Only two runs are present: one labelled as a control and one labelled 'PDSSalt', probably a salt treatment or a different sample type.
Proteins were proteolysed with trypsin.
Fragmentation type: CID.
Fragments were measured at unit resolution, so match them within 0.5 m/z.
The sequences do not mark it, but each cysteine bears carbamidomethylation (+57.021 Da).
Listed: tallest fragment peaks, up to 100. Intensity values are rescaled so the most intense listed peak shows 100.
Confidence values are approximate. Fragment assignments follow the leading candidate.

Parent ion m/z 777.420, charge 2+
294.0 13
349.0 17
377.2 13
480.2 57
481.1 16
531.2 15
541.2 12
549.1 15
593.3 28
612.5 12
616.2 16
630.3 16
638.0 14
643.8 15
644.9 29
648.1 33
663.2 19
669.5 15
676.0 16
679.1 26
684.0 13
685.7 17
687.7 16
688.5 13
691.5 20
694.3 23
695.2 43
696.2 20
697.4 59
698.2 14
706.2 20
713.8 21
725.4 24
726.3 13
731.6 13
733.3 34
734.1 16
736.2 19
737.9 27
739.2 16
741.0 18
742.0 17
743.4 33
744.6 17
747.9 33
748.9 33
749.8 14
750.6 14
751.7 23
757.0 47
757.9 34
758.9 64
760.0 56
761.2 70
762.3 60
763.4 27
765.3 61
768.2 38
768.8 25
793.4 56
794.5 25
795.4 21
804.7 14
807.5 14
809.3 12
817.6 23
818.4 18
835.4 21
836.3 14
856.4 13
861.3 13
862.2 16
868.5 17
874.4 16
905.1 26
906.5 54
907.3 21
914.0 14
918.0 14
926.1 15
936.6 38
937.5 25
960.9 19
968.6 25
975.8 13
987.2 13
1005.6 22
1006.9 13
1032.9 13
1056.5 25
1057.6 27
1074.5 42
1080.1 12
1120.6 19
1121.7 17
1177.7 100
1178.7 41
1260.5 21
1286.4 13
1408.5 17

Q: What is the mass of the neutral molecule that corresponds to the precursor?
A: It comes to 1552.825 Da, via (m/z − 1.00728) × 2.

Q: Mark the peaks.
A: 294.0 (y2); 480.2 (y3); 593.3 (y4); 706.2 (y5); 793.4 (y6); 906.5 (y7); 1005.6 (y8); 1120.6 (y9); 1177.7 (y10); 377.2 (b4); 549.1 (b6); 761.2 (b8); 1074.5 (b11); 531.2 (b6-H2O); 1056.5 (b11-H2O); 768.2 (prec-H2O(2+)); 481.1 (y3 M+1); 794.5 (y6 M+1); 1178.7 (y10 M+1)

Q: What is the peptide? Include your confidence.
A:
- GYGVGDVISLLWFK	very high